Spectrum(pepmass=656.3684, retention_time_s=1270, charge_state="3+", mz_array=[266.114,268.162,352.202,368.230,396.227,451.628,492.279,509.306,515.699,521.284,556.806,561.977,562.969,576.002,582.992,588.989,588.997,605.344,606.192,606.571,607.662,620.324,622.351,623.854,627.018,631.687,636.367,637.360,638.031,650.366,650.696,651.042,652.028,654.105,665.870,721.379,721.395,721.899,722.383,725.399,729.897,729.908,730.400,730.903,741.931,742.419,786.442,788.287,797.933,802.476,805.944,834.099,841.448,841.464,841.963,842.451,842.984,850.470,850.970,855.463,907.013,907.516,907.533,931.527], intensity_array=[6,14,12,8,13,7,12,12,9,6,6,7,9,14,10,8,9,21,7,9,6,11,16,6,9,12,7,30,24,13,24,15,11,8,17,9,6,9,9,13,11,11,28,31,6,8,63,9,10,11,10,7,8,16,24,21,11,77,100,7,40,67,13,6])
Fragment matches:
268.16	b3
368.23	a4
396.23	b4
492.28	b5-NH3
509.31	b5
622.35	y11^2
637.36	b6
650.37	prec-H2O^3
650.70	prec-NH3^3
665.87	y12^2
721.38	y13-NH3^2
725.40	b13^2
729.90	y13^2
786.44	y14^2
802.48	y7
841.46	y15-H2O^2
841.96	y15-NH3^2
850.47	y15^2
850.97	y15^2 isotope
907.01	y16^2
907.52	y16^2 isotope
931.53	y8
Hits:
#1 GPIQLQSPSKEKRSLDLA | confident
Modifications: none
Mass error: -0.7 ppm
Backbone bonds with an ion: 9 of 17
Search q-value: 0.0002
Source protein: Scavenger receptor cysteine-rich domain-containing protein DMBT1 (Dmbt1, Q60997)
Residues: 2016-2033
Species: Mus musculus
Observed mass: 1966.083 Da
Order taken from the database: G1-P2, P8-K10, K12-R13, S14-A18

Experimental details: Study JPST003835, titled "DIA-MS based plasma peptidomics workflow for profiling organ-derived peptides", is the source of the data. The sample was taken from Mus musculus. The peptides were not produced by a protease digestion step. Data were collected on timsTOF HT.